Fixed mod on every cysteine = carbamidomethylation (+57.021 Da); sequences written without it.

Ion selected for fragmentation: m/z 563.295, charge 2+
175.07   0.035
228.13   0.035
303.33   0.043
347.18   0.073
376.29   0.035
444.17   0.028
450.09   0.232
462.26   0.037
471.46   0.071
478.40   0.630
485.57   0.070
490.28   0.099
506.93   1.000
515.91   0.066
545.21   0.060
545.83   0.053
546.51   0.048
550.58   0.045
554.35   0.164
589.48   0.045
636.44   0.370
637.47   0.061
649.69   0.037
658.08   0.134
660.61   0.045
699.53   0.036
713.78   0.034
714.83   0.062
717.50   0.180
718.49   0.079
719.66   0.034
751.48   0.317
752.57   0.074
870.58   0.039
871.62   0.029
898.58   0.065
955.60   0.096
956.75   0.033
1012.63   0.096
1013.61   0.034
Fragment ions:
y(1)+ +R: 175.07
y(2)+ +K: 303.33
y(4)+ +WF: 636.44
y(5)+ +D: 751.48
y(5)++: 376.29
y(6)+ +F: 898.58
y(6)++: 450.09
y(7)+ +G: 955.60
y(7)++: 478.40
y(8)+ +G: 1012.63
y(8)++: 506.93
b(3)+ +LGG: 228.13
b(5)+ +FD: 490.28
precursor-H2O++: 554.35
y(4)+ M+1: 637.47
y(5)+ M+1: 752.57
y(7)+ M+1: 956.75
y(8)+ M+1: 1013.61
Candidates:
- LGGFDWFKR (0.99)
Modifications: none
Elemental formula: C55H76N14O12
Cleavages seen: 7 of 8
From protein: Cell division protein FtsA (ftsA, P63764)
Precursor neutral mass: 1124.575 Da
Order taken from the database: W6-F7

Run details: The sample derives from Staphylococcus aureus subsp. aureus str. Newman. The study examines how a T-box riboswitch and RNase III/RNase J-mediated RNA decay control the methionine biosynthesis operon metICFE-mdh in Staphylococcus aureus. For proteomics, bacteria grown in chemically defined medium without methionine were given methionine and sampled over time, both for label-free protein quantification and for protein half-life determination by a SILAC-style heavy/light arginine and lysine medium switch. Experimental condition: strain: Newman; material: cells; medium: chemically defined medium without methionine; treatment: methionine addition after methionine deprivation; dose: 10 mM methionine. The digesting enzyme was trypsin. Fragments were measured at unit resolution, so match them within 0.5 m/z.